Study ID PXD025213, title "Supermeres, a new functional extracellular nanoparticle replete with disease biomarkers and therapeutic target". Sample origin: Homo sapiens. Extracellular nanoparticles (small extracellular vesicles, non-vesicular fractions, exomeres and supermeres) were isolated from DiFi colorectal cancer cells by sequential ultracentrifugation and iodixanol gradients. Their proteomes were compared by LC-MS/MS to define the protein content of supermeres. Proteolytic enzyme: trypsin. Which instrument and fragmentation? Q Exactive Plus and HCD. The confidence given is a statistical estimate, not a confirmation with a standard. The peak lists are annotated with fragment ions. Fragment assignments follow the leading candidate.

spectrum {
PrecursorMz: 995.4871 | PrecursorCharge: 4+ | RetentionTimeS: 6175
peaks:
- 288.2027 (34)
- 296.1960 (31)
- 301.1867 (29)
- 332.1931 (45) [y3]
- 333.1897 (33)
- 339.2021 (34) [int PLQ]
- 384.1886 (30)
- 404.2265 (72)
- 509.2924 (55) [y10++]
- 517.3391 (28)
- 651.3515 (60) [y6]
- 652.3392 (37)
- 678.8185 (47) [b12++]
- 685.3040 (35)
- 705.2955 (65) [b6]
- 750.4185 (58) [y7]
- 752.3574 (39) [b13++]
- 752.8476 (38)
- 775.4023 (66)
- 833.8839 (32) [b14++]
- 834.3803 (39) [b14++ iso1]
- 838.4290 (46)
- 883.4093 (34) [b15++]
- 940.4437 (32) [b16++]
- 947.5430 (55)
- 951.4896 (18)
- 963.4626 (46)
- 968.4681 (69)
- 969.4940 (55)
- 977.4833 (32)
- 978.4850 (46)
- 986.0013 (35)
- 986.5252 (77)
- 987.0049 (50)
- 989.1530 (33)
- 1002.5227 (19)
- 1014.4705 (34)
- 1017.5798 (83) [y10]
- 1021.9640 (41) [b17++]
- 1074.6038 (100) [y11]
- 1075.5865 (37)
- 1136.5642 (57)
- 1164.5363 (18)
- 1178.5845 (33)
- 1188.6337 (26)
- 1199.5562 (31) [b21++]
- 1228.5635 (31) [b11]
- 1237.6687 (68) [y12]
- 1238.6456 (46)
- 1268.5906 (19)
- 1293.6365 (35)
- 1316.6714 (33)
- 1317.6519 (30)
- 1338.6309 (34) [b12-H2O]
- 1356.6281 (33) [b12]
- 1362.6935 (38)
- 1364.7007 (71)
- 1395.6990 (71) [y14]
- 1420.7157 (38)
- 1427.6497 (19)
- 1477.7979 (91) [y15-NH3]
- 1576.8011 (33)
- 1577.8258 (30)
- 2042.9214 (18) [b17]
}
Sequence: YM(ox)GSHIPESPLQFYVNYPNSGSVSAYGPGLVYGVANK - 0.90
Chemical formula: C182H264N44O55S; Error: +6.5 ppm; Share of listed intensity explained: 42%; Backbone bonds with an ion: 16 of 36